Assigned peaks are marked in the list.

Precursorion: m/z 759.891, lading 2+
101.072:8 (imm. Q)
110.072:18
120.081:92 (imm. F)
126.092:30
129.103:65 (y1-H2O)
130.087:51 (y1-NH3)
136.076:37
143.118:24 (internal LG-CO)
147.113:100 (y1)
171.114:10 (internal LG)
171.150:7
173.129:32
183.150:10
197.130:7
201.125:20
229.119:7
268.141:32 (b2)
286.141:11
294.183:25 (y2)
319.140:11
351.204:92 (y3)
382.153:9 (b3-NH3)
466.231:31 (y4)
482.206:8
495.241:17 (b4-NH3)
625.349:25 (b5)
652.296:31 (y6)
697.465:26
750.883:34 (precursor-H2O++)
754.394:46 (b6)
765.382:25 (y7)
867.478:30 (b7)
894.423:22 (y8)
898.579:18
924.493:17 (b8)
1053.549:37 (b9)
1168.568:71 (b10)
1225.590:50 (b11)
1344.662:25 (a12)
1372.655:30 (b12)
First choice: [Gln->pyro-Glu]-QRMILELGEDGFK
Estimated probability: 0.99
Runners-up: none
PTMs: cyclisation to pyroglutamate on the N-terminus | Monoisotopic mass: 1517.7548 Da | Explained intensity: 80% | Cleavages seen: 9 of 12 | Protein: Mitochondrial genome maintenance exonuclease 1 (MGME1, Q9BQP7) | Residues: 154-166 | Protein's organism: Homo sapiens | Order not fixed by the main ion series: Q1-R2, M3-L5

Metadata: The material is from Homo sapiens. The sample: method: Q Exactive, LC-MS/MS. Protein digestion was performed with trypsin. Fragmentation method: HCD.